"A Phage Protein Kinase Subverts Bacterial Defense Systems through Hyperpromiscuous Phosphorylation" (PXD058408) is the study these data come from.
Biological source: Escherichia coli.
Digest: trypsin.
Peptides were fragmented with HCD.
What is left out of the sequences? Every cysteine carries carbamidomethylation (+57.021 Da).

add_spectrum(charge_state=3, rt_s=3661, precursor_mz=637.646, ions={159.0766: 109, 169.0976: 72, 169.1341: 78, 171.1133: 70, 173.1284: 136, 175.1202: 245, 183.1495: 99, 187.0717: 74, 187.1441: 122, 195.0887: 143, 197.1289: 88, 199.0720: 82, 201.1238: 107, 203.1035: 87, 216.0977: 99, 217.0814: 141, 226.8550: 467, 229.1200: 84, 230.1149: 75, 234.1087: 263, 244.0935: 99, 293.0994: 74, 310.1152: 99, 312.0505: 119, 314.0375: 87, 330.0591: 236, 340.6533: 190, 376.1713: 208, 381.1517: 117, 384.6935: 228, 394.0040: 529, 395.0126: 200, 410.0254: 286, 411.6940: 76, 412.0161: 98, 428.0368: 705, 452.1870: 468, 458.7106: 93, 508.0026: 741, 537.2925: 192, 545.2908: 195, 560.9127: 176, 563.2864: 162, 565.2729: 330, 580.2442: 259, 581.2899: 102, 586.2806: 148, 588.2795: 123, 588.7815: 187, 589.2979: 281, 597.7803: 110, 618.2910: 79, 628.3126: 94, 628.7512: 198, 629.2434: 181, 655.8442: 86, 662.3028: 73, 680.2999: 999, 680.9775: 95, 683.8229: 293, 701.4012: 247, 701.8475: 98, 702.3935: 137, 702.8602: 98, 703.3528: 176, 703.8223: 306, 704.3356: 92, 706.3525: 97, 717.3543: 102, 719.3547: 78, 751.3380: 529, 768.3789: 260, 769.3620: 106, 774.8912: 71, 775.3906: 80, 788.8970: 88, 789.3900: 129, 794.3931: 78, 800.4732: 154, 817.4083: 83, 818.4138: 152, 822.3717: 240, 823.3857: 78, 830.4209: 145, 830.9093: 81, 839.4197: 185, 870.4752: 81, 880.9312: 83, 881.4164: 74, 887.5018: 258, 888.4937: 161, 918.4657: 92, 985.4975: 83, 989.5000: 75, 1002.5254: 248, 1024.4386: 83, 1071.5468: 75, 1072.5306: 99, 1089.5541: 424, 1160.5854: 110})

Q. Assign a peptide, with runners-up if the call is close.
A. HGDAALDAASDSVRPLTTN
Certainty: 0.99
Not ruled out: nothing close

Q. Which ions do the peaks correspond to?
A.
| m/z | ion |
|---|---|
| 680.2999 | b7+ |
| 751.3380 | b8+ |
| 452.1870 | b5+ |
| 1089.5541 | y10+ |
| 565.2729 | b6+ |
| 683.8229 | b14++ |
| 234.1087 | y2+ |
| 887.5018 | y8+ |
| 1002.5254 | y9+ |
| 701.4012 | y6+ |
| 822.3717 | b9+ |
| 376.1713 | b8++ |
| 545.2908 | y5+ |
| 340.6533 | b7++ |
| 839.4197 | b17++ |
| 800.4732 | y7+ |
| 830.4209 | b17-H2O++ |
| 195.0887 | b2+ |
| 217.0814 | y2-NH3+ |
| 381.1517 | b4+ |
| 1160.5854 | y11+ |
| 216.0977 | y2-H2O+ |
| 310.1152 | b3+ |
| 1072.5306 | y10-NH3+ |
| 244.0935 | internal-GDA |
| 788.8970 | b16++ |
| 985.4975 | y9-NH3+ |
| 1024.4386 | b11+ |
| 880.9312 | b18-H2O++ |
| 830.9093 | b17-NH3++ |
| 870.4752 | y8-NH3+ |
| 411.6940 | b9++ |
| 230.1149 | internal-AAS |
| 1071.5468 | y10-H2O+ |
| 881.4164 | b18-NH3++ |

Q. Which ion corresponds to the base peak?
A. You are looking at b7+ at m/z 680.2999, which corresponds to the first 7 residues (HGDAALD), charge 1+.

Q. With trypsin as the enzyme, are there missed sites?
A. None were missed.

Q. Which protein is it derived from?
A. Phosphohistidine phosphatase SixA (sixA, P76502), residues 8 to 26.

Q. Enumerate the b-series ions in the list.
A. b2, b3, b4, b5, b6, b7, b8, b9, b11, b14, b16 and b17.